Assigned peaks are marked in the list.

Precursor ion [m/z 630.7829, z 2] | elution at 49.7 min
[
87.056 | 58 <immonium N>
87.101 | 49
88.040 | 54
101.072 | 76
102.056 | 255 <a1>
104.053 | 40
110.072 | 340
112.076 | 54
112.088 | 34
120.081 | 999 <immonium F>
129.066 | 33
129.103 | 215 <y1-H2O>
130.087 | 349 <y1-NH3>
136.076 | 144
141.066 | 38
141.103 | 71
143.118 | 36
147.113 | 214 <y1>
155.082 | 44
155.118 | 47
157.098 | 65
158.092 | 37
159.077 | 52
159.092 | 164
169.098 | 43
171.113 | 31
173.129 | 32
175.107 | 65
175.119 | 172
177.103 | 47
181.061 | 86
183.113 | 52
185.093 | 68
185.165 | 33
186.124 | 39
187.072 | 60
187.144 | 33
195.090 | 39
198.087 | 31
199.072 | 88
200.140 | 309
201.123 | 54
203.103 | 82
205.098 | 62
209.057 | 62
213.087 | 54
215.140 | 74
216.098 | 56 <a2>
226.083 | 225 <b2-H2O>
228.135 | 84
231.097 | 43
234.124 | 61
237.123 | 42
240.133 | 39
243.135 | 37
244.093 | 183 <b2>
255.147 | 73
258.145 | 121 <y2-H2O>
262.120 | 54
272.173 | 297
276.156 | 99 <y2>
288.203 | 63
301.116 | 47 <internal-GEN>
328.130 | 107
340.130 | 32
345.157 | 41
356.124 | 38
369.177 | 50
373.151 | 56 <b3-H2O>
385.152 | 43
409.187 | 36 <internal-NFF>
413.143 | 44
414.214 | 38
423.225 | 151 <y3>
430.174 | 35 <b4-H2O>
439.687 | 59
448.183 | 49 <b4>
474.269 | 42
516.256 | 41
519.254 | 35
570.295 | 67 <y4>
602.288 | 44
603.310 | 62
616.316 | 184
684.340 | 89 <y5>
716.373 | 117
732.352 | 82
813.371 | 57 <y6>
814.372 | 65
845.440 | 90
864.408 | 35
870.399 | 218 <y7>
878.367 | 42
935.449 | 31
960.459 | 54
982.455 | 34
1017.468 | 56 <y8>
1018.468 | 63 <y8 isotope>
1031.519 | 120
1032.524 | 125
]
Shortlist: {"ENFGENFFEK": "99%"}
PTMs: none | Chemical formula: C58H77N13O19 | Matched intensity: 40% | Backbone bonds with an ion: 8 of 9 | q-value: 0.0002 | Precursor neutral mass: 1259.551 Da | Stretches of unproven order: E1-N2

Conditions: Peptides were generated by digestion with trypsin. These are HCD spectra.